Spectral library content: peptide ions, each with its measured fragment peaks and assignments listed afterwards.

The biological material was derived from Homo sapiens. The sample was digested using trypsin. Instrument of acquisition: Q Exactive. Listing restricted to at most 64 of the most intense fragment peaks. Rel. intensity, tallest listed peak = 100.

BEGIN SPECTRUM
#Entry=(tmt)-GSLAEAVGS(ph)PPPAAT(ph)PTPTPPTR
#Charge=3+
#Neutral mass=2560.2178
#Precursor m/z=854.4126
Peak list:
    110.071,"8"
    115.087,"11"
    136.076,"15"
    139.086,"10"
    167.081,"16"
    169.097,"9" <internal PA>
    171.113,"10" <internal AV>
    175.119,"13" <y1>
    176.159,"8"
    181.097,"12" <internal PT-H2O>
    188.159,"9"
    195.112,"9" <internal PP>
    196.108,"57"
    199.107,"8" <internal PT>
    224.103,"32"
    226.118,"17"
    230.170,"59" <tag ion>
    248.180,"6"
    252.134,"5"
    258.090,"6"
    264.134,"7"
    266.150,"6" <internal PPA>
    313.186,"5"
    323.171,"8"
    341.144,"12"
    346.228,"5" <a2>
    374.223,"11" <b2>
    376.275,"30"
    410.239,"9"
    420.223,"21"
    453.244,"17" <y4-NH3>
    459.313,"8" <a3>
    470.272,"34" <y4>
    473.255,"6"
    487.308,"25" <b3>
    517.276,"6"
    526.801,"9"
    530.350,"7" <a4>
    536.306,"22"
    558.344,"35" <b4>
    568.378,"6"
    568.788,"7"
    594.821,"5" <y12-H3PO4++>
    603.208,"6"
    643.852,"6"
    647.340,"7"
    659.392,"13" <a5>
    664.365,"17"
    668.371,"22" <y6>
    687.386,"100" <b5>
    730.428,"13" <a6>
    735.402,"20"
    758.423,"95" <b6>
    829.496,"7" <a7>
    848.470,"10" <y8-H2O>
    857.492,"37" <b7>
    866.470,"40" <y8>
    949.508,"10" <y9-H3PO4>
    983.533,"23" <b9-H3PO4>
    1020.548,"12" <y10-H3PO4>
    1091.585,"8" <y11-H3PO4>
    1144.606,"5"
    1188.636,"21" <y12-H3PO4>
    1285.689,"18" <y13-H3PO4>
END SPECTRUM
Estimated probability: 0.98

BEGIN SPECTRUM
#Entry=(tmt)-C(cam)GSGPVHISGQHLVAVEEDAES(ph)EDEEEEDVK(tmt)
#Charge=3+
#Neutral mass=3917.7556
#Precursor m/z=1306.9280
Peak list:
    110.071,"100" <imm H>
    138.054,"6"
    159.132,"5"
    176.159,"7"
    178.133,"5"
    188.159,"7"
    223.154,"16" <internal HI-CO>
    230.169,"50" <tag ion>
    248.180,"6"
    251.149,"18" <internal HI>
    332.206,"8"
    350.217,"7" <internal VHI>
    362.204,"11" <a1>
    376.274,"49" <y1>
    382.182,"11"
    390.199,"14" <b1>
    410.177,"6" <internal SGQH>
    421.254,"5" <internal HLVA>
    447.221,"9" <b2>
    448.732,"10"
    462.729,"38" <b7++>
    475.342,"72" <y2>
    495.266,"12"
    506.258,"7" <a3>
    519.272,"11" <b8++>
    523.260,"17"
    534.251,"13" <b3>
    562.787,"11" <b9++>
    582.294,"6" <b10-H2O++>
    590.369,"14" <y3>
    591.268,"25" <b4>
    591.802,"6"
    599.811,"15"
    641.331,"10"
    655.327,"37" <b11++>
    688.327,"10" <b5>
    700.855,"6"
    701.856,"10"
    709.858,"42"
    714.850,"9" <b12-H2O++>
    719.411,"14" <y4>
    723.856,"36" <b12++>
    724.357,"43" <b12++ iso1>
    759.399,"42" <a6>
    766.397,"10"
    766.900,"17"
    780.398,"23" <b13++>
    780.899,"24" <b13++ iso1>
    787.393,"76" <b6>
    829.933,"10" <b14++>
    830.435,"18" <y5-H2O>
    848.450,"9" <y5>
    865.452,"5" <b15++>
    865.952,"12"
    896.458,"16" <a7>
    924.452,"53" <b7>
    977.494,"6" <y6>
    1009.541,"7" <a8>
    1037.535,"20" <b8>
    1106.536,"12" <y7>
    1124.569,"7" <b9>
    1182.593,"6"
    1221.563,"5" <y8>
    1309.645,"16" <b11>
END SPECTRUM
Estimated probability: 0.99

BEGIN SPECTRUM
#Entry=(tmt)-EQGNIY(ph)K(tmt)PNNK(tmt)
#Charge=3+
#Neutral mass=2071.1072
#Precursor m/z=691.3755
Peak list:
    110.071,"8"
    155.126,"13"
    156.122,"4"
    157.132,"5"
    158.129,"3"
    173.149,"15"
    175.156,"4"
    186.152,"9"
    188.159,"4"
    229.166,"4"
    230.170,"100" <tag ion>
    248.180,"16"
    273.211,"3"
    313.243,"4"
    331.217,"11" <a1>
    359.212,"23" <b1>
    376.275,"11" <y1>
    377.222,"5"
    445.297,"3"
    458.321,"8"
    459.276,"3" <a2>
    474.239,"21"
    487.269,"8" <b2>
    490.318,"8" <y2>
    501.326,"4"
    530.785,"5"
    544.292,"4" <b3>
    547.296,"4"
    574.303,"3"
    587.333,"6" <y3-NH3>
    604.363,"4" <y3>
    630.339,"4" <a4>
    632.375,"6"
    646.372,"7"
    658.334,"17" <b4>
    658.738,"6"
    659.071,"23"
    664.719,"18"
    672.358,"3"
    674.423,"4"
    684.386,"4" <y4-NH3>
    686.357,"3" <b7++>
    701.412,"35" <y4>
    743.421,"5" <a5>
    751.485,"13"
    760.487,"5"
    771.419,"8" <b5>
    809.440,"3"
    902.012,"4"
    904.552,"3"
    909.541,"5"
    910.540,"12"
    911.041,"14"
    915.638,"4"
    918.513,"5"
    919.515,"14"
    934.479,"4"
    950.490,"4"
    951.509,"3"
    1014.444,"3" <b6>
    1060.565,"5"
    1137.621,"3"
    1346.847,"3"
    1347.847,"4"
END SPECTRUM
Estimated probability: 0.99

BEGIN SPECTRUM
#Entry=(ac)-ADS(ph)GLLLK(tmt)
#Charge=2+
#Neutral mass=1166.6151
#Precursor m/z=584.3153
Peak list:
    114.054,"12" <b1>
    119.262,"3"
    120.080,"4"
    121.414,"3"
    125.733,"3"
    132.069,"5"
    137.048,"4"
    138.226,"3"
    139.049,"3"
    149.106,"3"
    149.112,"3"
    150.079,"5"
    152.932,"3"
    153.102,"4"
    156.809,"3"
    175.118,"9"
    176.159,"4"
    185.055,"17"
    191.114,"5"
    199.507,"3"
    214.082,"9"
    224.366,"3"
    229.081,"14" <b2>
    230.170,"36" <tag ion>
    231.087,"3"
    242.076,"43"
    242.189,"4"
    247.109,"3"
    247.799,"3"
    248.180,"19"
    266.212,"4"
    267.214,"5"
    269.132,"4"
    280.092,"3"
    298.103,"41" <b3-H3PO4>
    299.255,"5"
    309.118,"4"
    327.130,"20"
    327.165,"16"
    337.113,"4"
    342.060,"3"
    355.124,"100" <b4-H3PO4>
    355.158,"4"
    359.302,"3"
    376.274,"71" <y1>
    422.205,"6"
    429.266,"4"
    440.213,"14"
    465.318,"16"
    468.209,"6" <b5-H3PO4>
    478.351,"33"
    489.359,"59" <y2>
    525.360,"11"
    602.443,"53" <y3>
    915.870,"3"
    939.699,"3"
    1042.136,"4"
END SPECTRUM
Estimated probability: 0.99

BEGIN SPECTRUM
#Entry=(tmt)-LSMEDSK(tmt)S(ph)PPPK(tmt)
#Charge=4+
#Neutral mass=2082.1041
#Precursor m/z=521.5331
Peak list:
    139.086,"11"
    167.081,"13"
    173.149,"5"
    175.156,"2"
    186.153,"4"
    215.155,"5"
    227.066,"5"
    230.170,"81" <tag ion>
    237.167,"4" <y2++>
    248.675,"9"
    264.134,"3"
    274.673,"5"
    285.694,"6" <y3++>
    297.184,"3"
    313.243,"4"
    315.259,"8" <a1>
    319.209,"3"
    330.269,"4"
    343.254,"22" <b1>
    376.275,"36" <y1>
    377.205,"6"
    384.244,"3"
    386.258,"3"
    399.291,"2"
    402.291,"5" <a2>
    412.275,"10" <b2-H2O>
    415.796,"4"
    416.297,"5"
    427.286,"8" <internal SK(tmt)-H2O>
    430.285,"62" <b2>
    445.296,"20" <internal SK(tmt)>
    448.242,"13"
    450.240,"3"
    451.254,"3"
    457.255,"3"
    463.307,"2"
    473.328,"100" <y2>
    490.318,"2"
    496.344,"24"
    506.849,"3"
    507.843,"2"
    514.319,"6"
    533.331,"11" <a3>
    543.315,"5" <b3-H2O>
    547.359,"2" <y6-H3PO4++>
    561.326,"37" <b3>
    565.364,"4"
    570.380,"18" <y3>
    583.376,"11"
    593.362,"5"
    625.346,"3" <b7++>
    629.344,"3"
    650.850,"2"
    659.855,"9" <b8-H3PO4++>
    662.372,"6" <a4>
    673.369,"4"
    680.391,"3"
    690.367,"16" <b4>
    698.401,"9"
    733.409,"3"
    787.383,"4" <b5-H2O>
    805.394,"20" <b5>
    827.444,"2"
    892.430,"2" <b6>
END SPECTRUM
Estimated probability: 0.99

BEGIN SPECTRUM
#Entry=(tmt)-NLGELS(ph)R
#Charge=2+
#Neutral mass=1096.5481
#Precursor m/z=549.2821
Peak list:
    110.071,"18"
    112.087,"19" <imm R-NH3>
    113.071,"10"
    115.086,"8"
    116.070,"6"
    120.080,"5"
    157.060,"7"
    157.108,"6" <y1-H2O>
    158.092,"20" <y1-NH3>
    167.081,"7"
    175.119,"35" <y1>
    175.156,"6"
    176.159,"7"
    182.092,"15"
    188.159,"18"
    200.139,"6"
    212.103,"7"
    227.113,"6"
    230.170,"89" <tag ion>
    243.145,"9"
    244.140,"5" <y2-H3PO4>
    247.196,"7"
    248.180,"18"
    255.108,"21"
    287.191,"7"
    297.192,"6"
    300.155,"5" <internal LGE>
    311.171,"5"
    316.217,"15" <a1>
    340.197,"24"
    344.213,"58" <b1>
    357.224,"41" <y3-H3PO4>
    358.283,"15"
    376.275,"14"
    387.308,"5"
    388.309,"9"
    408.224,"7"
    429.302,"13" <a2>
    430.213,"9"
    430.319,"20"
    457.297,"27" <b2>
    459.318,"12"
    460.322,"13"
    461.255,"7"
    491.779,"14"
    497.289,"6" <b3-NH3>
    500.292,"100" <precursor-H3PO4++>
    508.252,"6"
    514.319,"48" <b3>
    526.262,"7"
    543.288,"22" <y5-H3PO4>
    615.366,"34" <a4>
    626.333,"5" <b4-NH3>
    639.345,"5"
    643.360,"67" <b4>
    653.344,"7"
    656.372,"18" <y6-H3PO4>
    666.355,"5"
    753.389,"7"
    756.444,"6" <b5>
    770.414,"13"
    824.419,"14"
    841.451,"59"
    842.448,"81"
END SPECTRUM
Estimated probability: 0.99